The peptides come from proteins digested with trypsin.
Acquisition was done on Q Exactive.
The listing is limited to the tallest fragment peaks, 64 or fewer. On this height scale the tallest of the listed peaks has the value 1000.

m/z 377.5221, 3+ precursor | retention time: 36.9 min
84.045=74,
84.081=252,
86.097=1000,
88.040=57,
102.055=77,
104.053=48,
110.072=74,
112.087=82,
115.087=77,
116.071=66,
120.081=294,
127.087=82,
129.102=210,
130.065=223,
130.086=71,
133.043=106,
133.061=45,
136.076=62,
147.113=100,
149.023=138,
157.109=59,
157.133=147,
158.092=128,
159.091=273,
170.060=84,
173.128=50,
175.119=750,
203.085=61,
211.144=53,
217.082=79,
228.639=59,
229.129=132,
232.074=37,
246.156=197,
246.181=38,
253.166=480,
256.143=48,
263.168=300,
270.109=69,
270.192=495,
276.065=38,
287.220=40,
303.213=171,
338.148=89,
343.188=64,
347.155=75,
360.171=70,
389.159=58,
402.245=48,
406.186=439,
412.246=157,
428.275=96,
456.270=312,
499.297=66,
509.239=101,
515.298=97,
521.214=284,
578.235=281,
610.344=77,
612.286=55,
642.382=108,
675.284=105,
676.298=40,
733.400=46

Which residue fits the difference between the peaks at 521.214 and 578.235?
A difference of 57.021 is observed; it matches glycine (G), residue mass 57.021.

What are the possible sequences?
LRWPGDC(cam)AR
How sure: 99%

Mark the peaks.
86.097 L/I immonium; 88.040 D immonium; 112.087 R-NH3 immonium; 127.087 b2-NH3²⁺; 133.043 C(cam) immonium; 157.109 y1-H2O; 158.092 y1-NH3; 159.091 W immonium; 175.119 y1; 228.639 b3²⁺; 229.129 y2-NH3; 232.074 internal-C(cam)A; 246.156 y2; 253.166 b2-NH3; 270.109 internal-PGD; 270.192 b2; 276.065 internal-DC(cam); 338.148 y6²⁺; 343.188 internal-RW; 389.159 y3-NH3; 406.186 y3; 428.275 a3; 456.270 b3; 509.239 y8²⁺; 521.214 y4; 578.235 y5; 610.344 b5; 675.284 y6

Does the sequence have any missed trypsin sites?
The sequence shows 1: after R2.